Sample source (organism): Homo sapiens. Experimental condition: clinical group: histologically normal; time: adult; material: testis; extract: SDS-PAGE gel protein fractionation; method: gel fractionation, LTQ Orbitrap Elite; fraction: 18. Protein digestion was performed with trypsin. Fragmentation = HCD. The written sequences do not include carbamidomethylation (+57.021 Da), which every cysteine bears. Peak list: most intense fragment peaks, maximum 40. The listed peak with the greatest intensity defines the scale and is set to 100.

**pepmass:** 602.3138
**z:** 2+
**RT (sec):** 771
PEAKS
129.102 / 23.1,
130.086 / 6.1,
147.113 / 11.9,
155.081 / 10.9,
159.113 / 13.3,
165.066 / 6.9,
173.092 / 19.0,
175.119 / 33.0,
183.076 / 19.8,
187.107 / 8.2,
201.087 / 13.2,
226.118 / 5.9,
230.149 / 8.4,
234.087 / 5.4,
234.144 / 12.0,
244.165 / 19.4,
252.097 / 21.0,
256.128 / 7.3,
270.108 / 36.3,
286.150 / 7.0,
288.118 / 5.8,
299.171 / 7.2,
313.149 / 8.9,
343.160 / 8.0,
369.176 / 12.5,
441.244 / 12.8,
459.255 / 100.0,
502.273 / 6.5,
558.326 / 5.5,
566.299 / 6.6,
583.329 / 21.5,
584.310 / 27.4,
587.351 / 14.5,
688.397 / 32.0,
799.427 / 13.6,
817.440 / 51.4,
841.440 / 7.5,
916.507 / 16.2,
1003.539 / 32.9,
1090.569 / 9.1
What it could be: {"[+42.0106]-ASSVETKPGASK": "99%"}
Molecular formula: C50H86N14O20
Calculated monoisotopic mass: 1202.6143 Da
Precursor error: -1.0 ppm
Share of listed intensity explained: 73%
Cleavages seen: 9 of 11
Source protein: Histone H1.1 (H1-1, Q02539)
Location: 114-125
Organism: Homo sapiens
Precursor neutral mass: 1202.613 Da
Order not fixed by the main ion series: P8-A10
Marked peaks:
147.113 y1
234.144 y2
459.255 y5
587.351 y6
688.397 y7
817.440 y8
916.507 y9
1003.539 y10
502.273 y10++
1090.569 y11
201.087 b2
288.118 b3
129.102 y1-H2O
130.086 y1-NH3
441.244 y5-H2O
799.427 y8-H2O
183.076 b2-H2O
270.108 b3-H2O
369.176 b4-H2O
173.092 a2
155.081 internal PG
159.113 internal SV-CO
187.107 internal SV
226.118 internal PGA
230.149 internal TK
313.149 internal PGAS